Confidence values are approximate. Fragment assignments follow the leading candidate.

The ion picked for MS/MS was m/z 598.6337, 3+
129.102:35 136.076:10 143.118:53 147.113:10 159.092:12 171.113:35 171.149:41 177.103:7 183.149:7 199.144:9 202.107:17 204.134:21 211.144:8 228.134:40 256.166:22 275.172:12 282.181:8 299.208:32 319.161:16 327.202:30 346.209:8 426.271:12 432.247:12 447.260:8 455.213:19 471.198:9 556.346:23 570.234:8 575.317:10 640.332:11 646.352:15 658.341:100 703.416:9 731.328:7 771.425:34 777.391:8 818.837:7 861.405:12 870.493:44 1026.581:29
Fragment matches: 143.12 is a2, 171.11 is b2, 575.32 is y5, 646.35 is y6
Candidate: AVC(+57.02)M(+15.99)VANTTAIAEALSR
Estimated probability: 60%
Neutral mass: 1792.879 Da
Likely interfering peptide: VVGFEHPESHAM(+15.99)YWFPLAAGK/4 at m/z 598.04, with 147.11 is y1, 199.14 is b2, 204.13 is y2, 256.17 is b3, 275.17 is y3, 346.21 is y4, 556.35 is y6, 703.42 is y7

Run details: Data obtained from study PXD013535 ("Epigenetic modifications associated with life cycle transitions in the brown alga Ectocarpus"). The sample derives from Ectocarpus siliculosus. The protein sample was treated with trypsin for digestion. The instrument in this experiment was Q Exactive HF-X; ions were fragmented by HCD.